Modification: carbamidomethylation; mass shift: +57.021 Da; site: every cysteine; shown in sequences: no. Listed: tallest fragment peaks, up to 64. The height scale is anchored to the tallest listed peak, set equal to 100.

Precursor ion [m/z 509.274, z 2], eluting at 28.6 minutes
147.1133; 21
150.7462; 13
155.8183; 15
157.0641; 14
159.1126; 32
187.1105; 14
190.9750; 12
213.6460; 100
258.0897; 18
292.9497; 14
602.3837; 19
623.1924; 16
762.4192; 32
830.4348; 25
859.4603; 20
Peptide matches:
#1 SAPCVLGSVK (prob. 90%)
Mods: only the fixed ones
Monoisotopic mass: 1016.5325 Da
Matched intensity: 25%
Bonds covered: 4 of 9
Neutral mass: 1016.533 Da
Order not shown by the fragments: S1-A2, V5-V9
Assigned peaks:
| m/z | ion |
|---|---|
| 147.1133 | y1 |
| 602.3837 | y6 |
| 762.4192 | y7 |
| 859.4603 | y8 |

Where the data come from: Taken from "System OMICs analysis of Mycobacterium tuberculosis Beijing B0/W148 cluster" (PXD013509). The sample material stems from Mycobacterium tuberculosis. Recorded for this sample: material: cells; medium: Middlebrook 7H9 with OADC; extract: whole-cell lysate, in-gel trypsin digest. The peptides result from digestion with trypsin. Measurements were performed with Q Exactive as the instrument.